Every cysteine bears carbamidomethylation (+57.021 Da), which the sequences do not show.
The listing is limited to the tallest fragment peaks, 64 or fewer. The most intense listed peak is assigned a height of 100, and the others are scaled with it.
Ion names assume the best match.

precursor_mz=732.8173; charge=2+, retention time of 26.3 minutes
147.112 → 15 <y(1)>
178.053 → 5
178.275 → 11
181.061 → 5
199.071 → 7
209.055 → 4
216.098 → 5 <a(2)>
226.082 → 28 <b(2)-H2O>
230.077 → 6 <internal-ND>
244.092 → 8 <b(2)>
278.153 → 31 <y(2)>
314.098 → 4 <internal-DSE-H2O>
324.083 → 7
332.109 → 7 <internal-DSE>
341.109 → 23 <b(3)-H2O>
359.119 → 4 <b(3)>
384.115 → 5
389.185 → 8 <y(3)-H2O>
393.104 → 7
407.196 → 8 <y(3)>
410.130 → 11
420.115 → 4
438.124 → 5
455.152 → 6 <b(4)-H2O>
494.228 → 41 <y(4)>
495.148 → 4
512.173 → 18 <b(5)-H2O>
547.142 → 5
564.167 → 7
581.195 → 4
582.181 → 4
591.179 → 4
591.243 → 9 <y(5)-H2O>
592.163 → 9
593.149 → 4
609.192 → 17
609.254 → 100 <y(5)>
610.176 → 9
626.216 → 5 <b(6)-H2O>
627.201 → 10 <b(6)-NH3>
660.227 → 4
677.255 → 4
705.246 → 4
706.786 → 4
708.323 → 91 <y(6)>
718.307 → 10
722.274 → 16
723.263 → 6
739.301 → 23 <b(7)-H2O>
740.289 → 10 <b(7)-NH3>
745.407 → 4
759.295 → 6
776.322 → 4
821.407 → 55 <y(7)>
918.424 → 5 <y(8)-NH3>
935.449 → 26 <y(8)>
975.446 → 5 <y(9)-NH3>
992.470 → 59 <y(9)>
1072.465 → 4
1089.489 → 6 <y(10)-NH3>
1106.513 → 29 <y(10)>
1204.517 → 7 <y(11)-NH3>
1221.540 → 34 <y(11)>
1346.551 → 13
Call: ENDNGNLVDSEMK
Confidence: 99%
Precursor error: +0.1 ppm
Bond coverage: 11 of 12
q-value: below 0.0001
Source protein: M-phase inducer phosphatase 3 (CDC25C, P30307)
Protein positions: 152-164

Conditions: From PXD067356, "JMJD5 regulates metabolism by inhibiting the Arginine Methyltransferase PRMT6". The study covers Homo sapiens and Mus musculus. Conditions of this sample: genotype: JMJD5 catalytically dead mutant. The enzyme used for digestion was trypsin. The peptide ions were fragmented by HCD; the mass spectrometer was Orbitrap Fusion Lumos.